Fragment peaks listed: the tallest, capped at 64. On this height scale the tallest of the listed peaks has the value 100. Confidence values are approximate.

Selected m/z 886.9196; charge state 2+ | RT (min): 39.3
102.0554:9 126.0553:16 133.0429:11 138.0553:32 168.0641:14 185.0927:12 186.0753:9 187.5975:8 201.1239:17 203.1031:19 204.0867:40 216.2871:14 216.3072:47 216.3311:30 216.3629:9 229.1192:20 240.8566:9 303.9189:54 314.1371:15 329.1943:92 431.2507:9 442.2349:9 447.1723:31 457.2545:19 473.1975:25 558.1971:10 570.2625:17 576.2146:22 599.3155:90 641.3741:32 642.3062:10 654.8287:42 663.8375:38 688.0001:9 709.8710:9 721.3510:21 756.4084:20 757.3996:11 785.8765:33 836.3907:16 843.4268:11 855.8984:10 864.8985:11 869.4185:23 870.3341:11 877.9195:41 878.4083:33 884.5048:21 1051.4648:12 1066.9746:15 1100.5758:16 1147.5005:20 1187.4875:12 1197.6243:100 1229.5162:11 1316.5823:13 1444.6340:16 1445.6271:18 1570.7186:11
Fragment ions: 329.1943 y3 +PGR; 457.2545 y4 +Q; 641.3741 y6 +AL; 756.4084 y7 +D; 884.5048 y8 +K; 1100.5758 y10 +SE; 1197.6243 y11 +P; 599.3155 y11++; 663.8375 y12++ +E; 721.3510 y13++ +D; 1570.7186 y14 +E; 785.8765 y14++; 836.3907 y15++ +T; 203.1031 b2 +TT; 447.1723 b4 +ED; 576.2146 b5 +E; 1316.5823 b12; 1444.6340 b13 +Q; 654.8287 y12-H2O++; 185.0927 b2-H2O; 314.1371 b3-H2O; 558.1971 b5-H2O; 877.9195 parent-H2O++; 878.4083 parent-NH3++; 102.0554 immonium E; 1445.6271 b13 iso1
Best hit: TTEDEPSEKDALQPGR
Estimated probability: 99%
Calculated monoisotopic mass: 1771.8224 Da; Precursor mass error: +1.2 ppm; Matched intensity: 58%; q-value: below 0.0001; Order not fixed by the main ion series: S7-E8, A11-L12, P14-R16

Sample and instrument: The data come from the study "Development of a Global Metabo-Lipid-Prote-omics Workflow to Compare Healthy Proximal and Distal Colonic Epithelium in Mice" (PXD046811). The biological source of the sample is Mus musculus. Recorded for this sample: genotype: wild type; health: healthy. Proteins were subjected to digestion with trypsin. Fragmentation: HCD; instrument: Q Exactive HF-X.